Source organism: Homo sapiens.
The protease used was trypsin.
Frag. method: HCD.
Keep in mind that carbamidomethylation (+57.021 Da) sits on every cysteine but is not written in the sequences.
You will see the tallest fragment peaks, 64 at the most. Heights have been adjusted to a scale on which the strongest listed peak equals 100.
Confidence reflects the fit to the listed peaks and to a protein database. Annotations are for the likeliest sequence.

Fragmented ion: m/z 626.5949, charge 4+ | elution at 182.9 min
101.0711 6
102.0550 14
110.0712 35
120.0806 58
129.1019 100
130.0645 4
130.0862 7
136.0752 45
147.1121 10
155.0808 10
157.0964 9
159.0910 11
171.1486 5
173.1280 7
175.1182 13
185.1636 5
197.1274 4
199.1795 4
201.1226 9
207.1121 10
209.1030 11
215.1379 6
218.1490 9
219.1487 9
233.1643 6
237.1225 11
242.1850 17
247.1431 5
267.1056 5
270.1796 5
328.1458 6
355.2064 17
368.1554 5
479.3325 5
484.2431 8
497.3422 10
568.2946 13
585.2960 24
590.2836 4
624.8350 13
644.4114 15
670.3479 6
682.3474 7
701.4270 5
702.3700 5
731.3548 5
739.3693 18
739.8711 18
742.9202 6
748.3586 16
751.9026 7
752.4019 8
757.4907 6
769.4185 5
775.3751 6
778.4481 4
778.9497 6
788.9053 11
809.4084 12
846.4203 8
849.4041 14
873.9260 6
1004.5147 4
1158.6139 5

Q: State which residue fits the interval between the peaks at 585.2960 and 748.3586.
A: Delta = 163.0626; match: tyrosine (Y) (residue mass 163.0633).

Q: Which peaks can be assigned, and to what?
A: 129.1019 [a2], 120.0806 [F immonium], 136.0752 [Y immonium], 110.0712 [H immonium], 585.2960 [y5], 242.1850 [a3], 355.2064 [y3], 748.3586 [y6], 644.4114 [b6], 849.4041 [y7], 102.0550 [E immonium], 809.4084 [y14(2+)], 209.1030 [internal HA], 147.1121 [y1], 497.3422 [b5], 219.1487 [internal VF-CO], 157.0964 [b2], 218.1490 [y2], 201.1226 [y2-NH3], 752.4019 [y13(2+)+i], 484.2431 [y4], 130.0862 [y1-NH3], 751.9026 [y13(2+)], 757.4907 [b7], 873.9260 [y15(2+)], 742.9202 [b13(2+)], 778.9497 [b14(2+)+i], 479.3325 [b5-H2O], 267.1056 [internal EH], 368.1554 [internal TEH], 702.3700 [y12(2+)], 247.1431 [internal VF], 270.1796 [b3], 778.4481 [b14(2+)]

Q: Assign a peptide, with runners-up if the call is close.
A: GVLKVFLEN[Deamidated]VIRDAVTYTEHAK
Estimated probability: 0.99

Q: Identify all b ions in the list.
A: b2, b3, b5, b6, b7, b13 and b14.

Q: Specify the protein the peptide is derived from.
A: Histone H4 (H4C1, P62805), residues 57 to 78.

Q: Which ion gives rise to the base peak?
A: Peak at m/z 129.1019, assigned a2: the first 2 residues (GV), charge 1+, minus CO.

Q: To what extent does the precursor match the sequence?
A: The m/z should be 626.5943 in theory, so the error is +0.9 ppm.